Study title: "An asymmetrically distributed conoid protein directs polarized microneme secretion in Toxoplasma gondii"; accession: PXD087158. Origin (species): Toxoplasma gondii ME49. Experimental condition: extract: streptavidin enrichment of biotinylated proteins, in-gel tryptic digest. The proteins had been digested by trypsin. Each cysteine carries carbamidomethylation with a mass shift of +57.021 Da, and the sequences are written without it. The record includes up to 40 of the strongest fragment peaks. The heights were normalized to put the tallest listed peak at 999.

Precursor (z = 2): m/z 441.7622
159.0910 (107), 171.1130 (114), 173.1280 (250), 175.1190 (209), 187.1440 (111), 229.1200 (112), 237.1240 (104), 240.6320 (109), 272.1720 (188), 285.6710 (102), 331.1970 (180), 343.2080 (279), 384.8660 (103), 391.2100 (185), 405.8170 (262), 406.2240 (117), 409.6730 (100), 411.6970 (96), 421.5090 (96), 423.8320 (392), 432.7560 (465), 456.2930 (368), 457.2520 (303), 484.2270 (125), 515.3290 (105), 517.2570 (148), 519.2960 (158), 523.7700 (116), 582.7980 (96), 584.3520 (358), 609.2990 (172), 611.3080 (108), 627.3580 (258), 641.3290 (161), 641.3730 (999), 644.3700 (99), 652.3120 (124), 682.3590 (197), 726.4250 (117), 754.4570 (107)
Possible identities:
* AGLGQLAPR	0.99
Mods: none; Calculated monoisotopic mass: 881.5083 Da; Matched intensity: 38%; Bond coverage: 7 of 8; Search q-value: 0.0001; Protein match: Regulator of chromosome condensation (RCC1) repeat-containing protein (TGME49_313860, A0A125YUX3); Taxon: Toxoplasma gondii; Measured neutral mass: 881.510 Da; Stretches of unproven order: A1-G2
Fragment ions:
175.1190,y(1)
272.1720,y(2)
343.2080,y(3)
432.7560,precursor-H2O^2
456.2930,y(4)
584.3520,y(5)
641.3730,y(6)
754.4570,y(7)